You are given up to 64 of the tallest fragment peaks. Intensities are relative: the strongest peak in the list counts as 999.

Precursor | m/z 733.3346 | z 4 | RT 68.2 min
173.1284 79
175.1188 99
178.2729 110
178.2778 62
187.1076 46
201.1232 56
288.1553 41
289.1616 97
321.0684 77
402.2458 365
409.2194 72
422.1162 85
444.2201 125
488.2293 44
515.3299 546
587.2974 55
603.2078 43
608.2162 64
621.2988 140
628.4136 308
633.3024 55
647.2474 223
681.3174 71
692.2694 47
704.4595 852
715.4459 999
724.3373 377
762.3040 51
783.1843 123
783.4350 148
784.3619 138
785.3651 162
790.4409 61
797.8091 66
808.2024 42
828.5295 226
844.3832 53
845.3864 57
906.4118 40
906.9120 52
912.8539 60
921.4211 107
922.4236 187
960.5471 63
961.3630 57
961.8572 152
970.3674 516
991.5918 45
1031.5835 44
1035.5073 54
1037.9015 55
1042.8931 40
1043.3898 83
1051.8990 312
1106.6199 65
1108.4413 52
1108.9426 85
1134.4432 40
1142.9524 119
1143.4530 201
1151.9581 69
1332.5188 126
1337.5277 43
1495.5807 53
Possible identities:
  C[+57.0215]C[+57.0215]TK[+58.0055]PESERMPC[+57.0215]TEDYLSLILNR, 75%
  something else, 25%
Marked peaks: 175.1188: y1 +R, 289.1616: y2 +N, 402.2458: y3 +L, 515.3299: y4 +I, 628.4136: y5 +L, 715.4459: y6 +S, 828.5295: y7 +L, 991.5918: y8 +Y, 1106.6199: y9 +D, 321.0684: b2 +C[+57.0215]C[+57.0215], 422.1162: b3 +T, 608.2162: b4 +K[+58.0055], 1337.5277: b10, 797.8091: b12²⁺ +PC[+57.0215], 912.8539: b14²⁺ +TE, 970.3674: b15²⁺ +D, 647.2474: b15³⁺, 1051.8990: b16²⁺ +Y, 1108.4413: b17²⁺ +L, 1151.9581: b18²⁺ +S, 961.3630: b15-H2O²⁺, 961.8572: b15-NH3²⁺, 1042.8931: b16-H2O²⁺, 1043.3898: b16-NH3²⁺, 1142.9524: b18-H2O²⁺, 1143.4530: b18-NH3²⁺, 173.1284: internal-LS-CO, 201.1232: internal-LS, 288.1553: internal-TK[+58.0055], 603.2078: internal-PC[+57.0215]TED, 1108.9426: b17²⁺+i

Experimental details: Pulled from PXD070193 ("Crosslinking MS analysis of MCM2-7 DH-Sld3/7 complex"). Source organism: Saccharomyces cerevisiae. Sample conditions: run type: fraction series; material: purified MCM2-7 double hexamer-Sld3/Sld7 protein complex; treatment: BS3 crosslinking; dose: 5 mM BS3; extract: tryptic peptides, size exclusion enriched crosslinked peptides; fraction: SEC fraction 8. The digesting enzyme was trypsin. These spectra were measured on Orbitrap Fusion Lumos.